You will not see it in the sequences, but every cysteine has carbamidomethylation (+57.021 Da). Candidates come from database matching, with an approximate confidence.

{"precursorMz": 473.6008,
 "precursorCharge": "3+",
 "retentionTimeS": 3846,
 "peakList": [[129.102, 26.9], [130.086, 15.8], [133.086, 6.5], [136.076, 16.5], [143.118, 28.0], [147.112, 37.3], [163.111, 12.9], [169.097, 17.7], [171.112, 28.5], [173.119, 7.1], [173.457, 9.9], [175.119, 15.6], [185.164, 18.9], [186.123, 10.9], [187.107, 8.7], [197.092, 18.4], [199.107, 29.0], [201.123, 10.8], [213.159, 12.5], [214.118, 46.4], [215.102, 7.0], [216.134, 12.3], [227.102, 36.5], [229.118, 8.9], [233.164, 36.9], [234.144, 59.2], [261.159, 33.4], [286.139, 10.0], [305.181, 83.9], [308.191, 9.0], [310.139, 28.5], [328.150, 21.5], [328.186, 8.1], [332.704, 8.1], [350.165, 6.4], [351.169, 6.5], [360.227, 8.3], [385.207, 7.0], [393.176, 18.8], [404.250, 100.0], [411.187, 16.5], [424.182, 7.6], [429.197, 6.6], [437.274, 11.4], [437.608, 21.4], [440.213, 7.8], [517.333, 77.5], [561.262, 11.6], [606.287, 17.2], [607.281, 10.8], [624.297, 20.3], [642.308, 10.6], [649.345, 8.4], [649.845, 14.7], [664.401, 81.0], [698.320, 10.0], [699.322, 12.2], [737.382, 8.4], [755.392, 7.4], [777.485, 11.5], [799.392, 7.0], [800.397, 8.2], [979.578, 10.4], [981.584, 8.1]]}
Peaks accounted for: 147.11 (y1), 234.14 (y2), 305.18 (y3), 404.25 (y4), 517.33 (y5), 664.40 (y6), 332.70 (y6(2+)), 777.49 (y7), 979.58 (y9), 214.12 (b2), 440.21 (b4), 642.31 (b6), 755.39 (b7), 129.10 (y1-H2O), 130.09 (y1-NH3), 216.13 (y2-H2O), 197.09 (b2-NH3), 624.30 (b6-H2O), 737.38 (b7-H2O), 186.12 (a2), 143.12 (internal-VA-CO), 171.11 (internal-VA), 185.16 (internal-LV-CO), 199.11 (internal-PE-CO), 213.16 (internal-LV), 227.10 (internal-PE), 233.16 (internal-LF-CO), 261.16 (internal-LF), 310.14 (internal-PET-H2O), 328.15 (internal-PET), 360.23 (internal-FLV), 429.20 (internal-PETT)
Match: VNPETTLFLVASK (confidence 0.99)
Theoretical neutral mass: 1417.7817 Da
Precursor error: -0.8 ppm
Intensity explained: 73%
Backbone bonds with an ion: 9 of 12
Protein: Glucose-6-phosphate isomerase (pgi, P0A6T2)
Protein positions: 196-208
Species: Escherichia coli

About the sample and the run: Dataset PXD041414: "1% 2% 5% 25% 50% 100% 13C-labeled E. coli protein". The sample was prepared from Escherichia coli. Sample details: material: cells; medium: M9 minimal medium with glucose; extract: TCA-acetone protein extract, FASP tryptic digest; treatment: 13C-glucose labelling; dose: 5% 13C atom abundance. Proteins were digested with trypsin. Peptides were fragmented with HCD and the spectra were recorded on Orbitrap Fusion.